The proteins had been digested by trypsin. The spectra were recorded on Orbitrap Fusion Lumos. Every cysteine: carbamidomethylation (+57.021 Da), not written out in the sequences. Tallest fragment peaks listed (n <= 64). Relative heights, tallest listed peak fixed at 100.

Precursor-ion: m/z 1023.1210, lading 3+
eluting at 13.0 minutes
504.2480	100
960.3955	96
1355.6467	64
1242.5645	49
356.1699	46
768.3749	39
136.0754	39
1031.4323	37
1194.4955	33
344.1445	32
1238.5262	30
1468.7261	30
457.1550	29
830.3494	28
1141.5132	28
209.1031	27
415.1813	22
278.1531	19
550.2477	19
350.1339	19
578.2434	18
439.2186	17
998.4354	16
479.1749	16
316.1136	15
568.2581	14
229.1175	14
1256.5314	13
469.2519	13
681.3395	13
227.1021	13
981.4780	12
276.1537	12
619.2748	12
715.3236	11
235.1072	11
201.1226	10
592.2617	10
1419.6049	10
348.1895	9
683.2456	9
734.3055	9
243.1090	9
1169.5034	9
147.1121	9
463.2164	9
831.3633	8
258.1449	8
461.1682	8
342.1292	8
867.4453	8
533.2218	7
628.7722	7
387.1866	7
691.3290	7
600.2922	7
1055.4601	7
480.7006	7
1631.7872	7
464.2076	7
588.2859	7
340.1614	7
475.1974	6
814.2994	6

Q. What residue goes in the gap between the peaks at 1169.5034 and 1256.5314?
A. The residue matching the gap of 87.0280 is serine (S), residue mass 87.0320.

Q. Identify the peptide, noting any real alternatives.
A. AHFIMDDPAGNSYLQNVYAPEDDPEMK 99%

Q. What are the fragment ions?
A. 136.08 is Imm-Y | 147.11 is y1 | 209.10 is b2 | 227.10 is int PE | 235.11 is int YA | 243.11 is int QN | 278.15 is y2 | 340.16 is int PAGN | 342.13 is int PED | 356.17 is b3 | 457.16 is int PEDD | 464.21 is b8^2 | 469.25 is b4 | 480.70 is y8^2 | 504.25 is y4 | 600.29 is b5 | 619.27 is y5 | 628.77 is b12^2 | 715.32 is b6 | 734.31 is y6 | 830.35 is b7 | 960.40 is y8 | 998.44 is b9 | 1031.43 is y9 | 1055.46 is b10 | 1141.51 is a11 | 1169.50 is b11 | 1194.50 is y10 | 1238.53 is b12-18 | 1256.53 is b12 | 1419.60 is b13

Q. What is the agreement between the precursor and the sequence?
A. Expected m/z 1023.1198; deviation +1.2 ppm.